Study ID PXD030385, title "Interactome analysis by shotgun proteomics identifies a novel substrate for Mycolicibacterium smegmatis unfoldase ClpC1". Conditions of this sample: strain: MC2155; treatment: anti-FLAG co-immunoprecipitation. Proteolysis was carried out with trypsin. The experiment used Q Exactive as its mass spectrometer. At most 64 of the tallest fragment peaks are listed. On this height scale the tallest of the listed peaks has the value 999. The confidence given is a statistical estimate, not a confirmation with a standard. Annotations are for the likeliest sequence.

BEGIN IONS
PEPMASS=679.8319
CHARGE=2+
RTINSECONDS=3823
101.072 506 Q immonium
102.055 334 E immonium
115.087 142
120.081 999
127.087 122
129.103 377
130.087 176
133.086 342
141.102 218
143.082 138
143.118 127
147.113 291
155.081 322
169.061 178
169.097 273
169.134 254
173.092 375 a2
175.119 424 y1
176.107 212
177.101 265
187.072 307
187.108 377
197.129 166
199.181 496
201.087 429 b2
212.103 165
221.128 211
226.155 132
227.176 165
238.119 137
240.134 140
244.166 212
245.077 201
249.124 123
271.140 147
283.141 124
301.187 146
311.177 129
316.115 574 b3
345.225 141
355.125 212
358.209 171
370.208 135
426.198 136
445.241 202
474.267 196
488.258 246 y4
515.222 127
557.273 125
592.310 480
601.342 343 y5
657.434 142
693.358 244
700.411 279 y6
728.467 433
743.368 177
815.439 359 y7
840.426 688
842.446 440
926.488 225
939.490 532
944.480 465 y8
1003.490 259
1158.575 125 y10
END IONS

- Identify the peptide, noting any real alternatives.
  AEDVEDVINQAR - 0.99

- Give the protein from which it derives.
  Acetolactate synthase (ilvB, I7FZV4), residues 557 to 568.